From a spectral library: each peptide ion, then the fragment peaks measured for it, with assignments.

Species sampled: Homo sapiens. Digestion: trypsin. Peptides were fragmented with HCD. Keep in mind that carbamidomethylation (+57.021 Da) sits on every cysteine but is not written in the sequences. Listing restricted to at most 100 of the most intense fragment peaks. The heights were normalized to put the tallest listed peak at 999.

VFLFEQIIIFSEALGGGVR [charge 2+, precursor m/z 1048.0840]
120.0811 96 imm. F
175.1186 74 y_1
214.1547 17 internal QI-CO
219.1494 176 a_2
228.1347 11 internal LGG
233.1652 50 internal FL-CO
242.1489 15 internal QI
243.1467 13
247.1442 426 b_2
258.1083 64 internal EQ
261.1597 101 internal FL
274.1862 13 y_2
277.1179 83 internal FE
284.0092 17
315.0393 11
315.2058 21
331.1248 12
331.1654 20
331.2065 25 y_3
353.1816 15 internal EQI-H2O
358.1763 12
360.2283 284 b_3
371.1932 24 internal EQI
376.1869 55
388.2295 81 y_4
390.1539 11
390.2026 68 internal LFE
405.1776 138 internal FEQ
408.2285 42 internal FLF
443.2635 16
445.2514 288 y_5
471.2604 61
471.9891 12
473.2445 16
473.3110 22
479.2998 79 a_4
484.4426 13
489.2711 25
496.9932 15
501.2432 12
507.2967 73 b_4
510.0000 17
518.2636 131 internal LFEQ
537.2712 68 internal FLFE
558.3389 128 y_6
584.3467 14
586.4013 14
591.3162 21
599.3118 17
608.3448 16 a_5
617.3323 42
618.3275 55 b_5-H2O
629.3723 199 y_7
631.3430 108
636.3392 112 b_5
653.3616 17
665.3294 77
719.3779 22
730.4096 65
736.3992 40 a_6
740.3985 13 y_8-H2O
744.4298 54
747.3715 15 b_6-NH3
749.4301 16
750.4259 18
758.4124 132 y_8
761.3903 15
764.3961 205 b_6
778.4171 92
832.4591 53
843.5004 46
845.4462 499 y_9
849.4867 39 a_7
855.3871 12
859.4573 18
860.4566 50 b_7-NH3
862.5064 23
877.4823 300 b_7
891.4921 91
911.4727 17
945.5385 15
972.5391 16
990.5720 122 b_8
992.5160 858 y_10
1004.5800 15
1061.6410 14
1103.6666 46
1105.5991 831 y_11
1218.6853 999 y_12
1324.7961 16
1331.7699 327 y_13
1442.8005 57 y_14-NH3
1459.8278 227 y_14
1588.8588 140 y_15
1589.8815 92
1590.8580 51
1735.9380 68 y_16
1867.1259 16
ID confidence: secure